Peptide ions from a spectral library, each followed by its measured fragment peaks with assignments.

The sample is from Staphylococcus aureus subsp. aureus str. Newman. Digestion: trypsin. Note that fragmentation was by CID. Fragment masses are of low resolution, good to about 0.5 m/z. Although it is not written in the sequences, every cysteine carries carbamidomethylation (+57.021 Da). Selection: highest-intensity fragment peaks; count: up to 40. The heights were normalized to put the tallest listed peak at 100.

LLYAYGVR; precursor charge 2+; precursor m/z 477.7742
185.1	3	?
199.2	17	a2
213.1	3	?
227.2	20	b2
322.2	17	?
331.3	8	y3
364.6	8	y6^2+
368.4	28	?
378.6	5	?
387.2	4	?
390.3	7	b3
451.3	11	?
455.3	3	?
460.3	6	?
461.3	7	b4
462.5	3	?
468.6	14	precursor-18^2+
469.4	29	?
494.3	15	y4
504.3	6	?
523.3	9	?
524.4	4	?
542.8	4	?
548.6	7	?
565.3	18	y5
566.3	4	y5 M+1
586.7	6	?
616.4	3	?
622.4	7	?
623.3	4	?
624.4	6	b5
633.3	9	?
667.5	4	?
713.4	34	?
714.4	5	?
728.4	100	y6
735.5	6	?
808.4	4	?
826.5	32	?
827.5	5	?
Match confidence: 0.99

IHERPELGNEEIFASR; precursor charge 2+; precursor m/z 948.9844
536.3	11	b4
593.4	14	y5
639.1	8	?
644.1	14	?
652.9	16	b11^2+
707.4	9	?
709.7	16	?
722.5	14	y6
750.7	18	y13-18^2+
759.4	32	y13^2+
760.0	20	?
762.4	19	b6
824.0	8	y14^2+
866.9	12	?
875.4	10	?
876.4	9	?
883.8	17	?
884.6	100	?
885.5	24	?
893.0	9	?
914.1	14	?
917.7	17	?
919.3	21	?
930.7	33	?
931.6	28	?
932.6	16	?
939.9	24	precursor-18^2+
940.6	20	?
1022.7	8	y9
1135.7	34	y10
1136.7	17	y10 M+1
1175.7	11	b10
1176.7	14	?
1304.7	21	b11
1305.8	12	b11 M+1
1361.8	54	y12
1362.8	26	y12 M+1
1417.8	14	b12
1629.9	9	y14-17
1705.3	10	?
Match confidence: 0.99